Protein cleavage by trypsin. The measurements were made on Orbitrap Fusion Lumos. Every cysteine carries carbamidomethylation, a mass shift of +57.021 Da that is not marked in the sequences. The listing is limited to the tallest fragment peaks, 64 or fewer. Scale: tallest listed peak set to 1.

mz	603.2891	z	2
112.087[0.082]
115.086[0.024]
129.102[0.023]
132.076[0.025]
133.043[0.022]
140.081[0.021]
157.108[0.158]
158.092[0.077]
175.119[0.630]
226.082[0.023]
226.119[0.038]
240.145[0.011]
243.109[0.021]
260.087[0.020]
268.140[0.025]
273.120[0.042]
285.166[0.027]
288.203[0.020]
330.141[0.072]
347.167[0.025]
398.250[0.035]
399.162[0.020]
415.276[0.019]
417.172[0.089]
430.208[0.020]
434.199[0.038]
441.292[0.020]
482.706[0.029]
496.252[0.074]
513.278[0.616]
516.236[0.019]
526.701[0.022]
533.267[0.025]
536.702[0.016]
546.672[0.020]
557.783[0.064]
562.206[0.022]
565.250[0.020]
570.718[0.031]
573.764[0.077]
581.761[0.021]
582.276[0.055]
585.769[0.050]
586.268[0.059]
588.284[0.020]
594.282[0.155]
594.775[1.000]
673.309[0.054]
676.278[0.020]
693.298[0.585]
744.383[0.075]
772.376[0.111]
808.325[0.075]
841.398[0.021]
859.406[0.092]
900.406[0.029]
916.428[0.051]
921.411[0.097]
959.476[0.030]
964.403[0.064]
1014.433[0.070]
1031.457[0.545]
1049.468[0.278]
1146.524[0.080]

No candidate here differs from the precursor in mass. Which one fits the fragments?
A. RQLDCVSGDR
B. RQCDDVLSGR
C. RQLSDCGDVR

The answer is A. Matched b and y fragment ions: 18 for A, 6 for B and 8 for C.

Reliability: very high
Fragment annotation:
175.119	y1
347.167	y3
434.199	y4
533.267	y5
693.298	y6
808.325	y7
921.411	y8
1049.468	y9
285.166	b2
398.250	b3
513.278	b4
673.309	b5
772.376	b6
859.406	b7
430.208	b7^2
916.428	b8
1031.457	b9
516.236	b9^2
157.108	y1-H2O
158.092	y1-NH3
273.120	y2-NH3
330.141	y3-NH3
417.172	y4-NH3
676.278	y6-NH3
268.140	b2-NH3
496.252	b4-NH3
841.398	b7-H2O
1014.433	b9-NH3
744.383	a6
594.282	precursor-H2O^2
594.775	precursor-NH3^2
260.087	internal SGD
112.087	Imm-R-NH3
133.043	Imm-C(cam)